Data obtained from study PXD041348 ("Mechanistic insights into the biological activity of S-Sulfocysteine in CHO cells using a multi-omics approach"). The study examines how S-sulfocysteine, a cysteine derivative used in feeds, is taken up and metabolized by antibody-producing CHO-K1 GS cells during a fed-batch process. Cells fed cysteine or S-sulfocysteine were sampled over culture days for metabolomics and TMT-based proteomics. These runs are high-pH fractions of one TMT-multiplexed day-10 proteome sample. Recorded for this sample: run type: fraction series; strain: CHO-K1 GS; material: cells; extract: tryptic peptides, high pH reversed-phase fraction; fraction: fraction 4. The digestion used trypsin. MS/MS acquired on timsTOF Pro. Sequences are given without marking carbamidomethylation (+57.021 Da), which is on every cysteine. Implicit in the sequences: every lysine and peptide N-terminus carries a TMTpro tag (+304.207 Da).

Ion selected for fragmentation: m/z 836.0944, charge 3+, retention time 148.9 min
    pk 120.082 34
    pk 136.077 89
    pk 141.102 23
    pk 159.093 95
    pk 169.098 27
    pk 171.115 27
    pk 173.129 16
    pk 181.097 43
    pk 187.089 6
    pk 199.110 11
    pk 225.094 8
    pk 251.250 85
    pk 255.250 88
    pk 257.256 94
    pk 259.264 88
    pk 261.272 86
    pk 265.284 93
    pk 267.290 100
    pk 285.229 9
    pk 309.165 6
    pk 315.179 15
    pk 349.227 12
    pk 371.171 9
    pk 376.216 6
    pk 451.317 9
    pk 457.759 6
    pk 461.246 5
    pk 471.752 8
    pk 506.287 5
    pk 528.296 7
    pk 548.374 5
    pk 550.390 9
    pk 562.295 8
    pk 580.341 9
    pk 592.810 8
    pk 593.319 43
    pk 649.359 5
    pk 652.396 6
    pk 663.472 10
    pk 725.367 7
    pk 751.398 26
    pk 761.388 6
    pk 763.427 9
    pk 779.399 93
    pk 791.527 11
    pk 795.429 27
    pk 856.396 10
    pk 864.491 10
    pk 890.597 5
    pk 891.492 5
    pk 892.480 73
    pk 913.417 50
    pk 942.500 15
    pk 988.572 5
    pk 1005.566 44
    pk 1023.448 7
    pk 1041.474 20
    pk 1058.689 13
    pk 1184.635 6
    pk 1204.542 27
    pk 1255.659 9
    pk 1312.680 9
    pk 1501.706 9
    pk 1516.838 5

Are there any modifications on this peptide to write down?
No.

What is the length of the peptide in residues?
A total of 19 residues.

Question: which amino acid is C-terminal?
R (arginine).

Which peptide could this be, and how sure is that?
SNSWILPTVYQGMYNATTR 99%

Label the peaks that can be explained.
m/z 159.093: W immonium
m/z 779.399: b4
m/z 136.077: Y immonium
m/z 892.480: b5
m/z 913.417: y8
m/z 1005.566: b6
m/z 593.319: b3
m/z 1204.542: y10
m/z 1041.474: y9
m/z 856.396: y7
m/z 864.491: a5
m/z 1501.706: y13
m/z 562.295: y5
m/z 761.388: b4-H2O
m/z 506.287: b2

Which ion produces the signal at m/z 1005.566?
The ion b6 accounts for m/z 1005.566: the first 6 residues (SNSWIL), charge 1+.

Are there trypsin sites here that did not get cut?
No site was missed.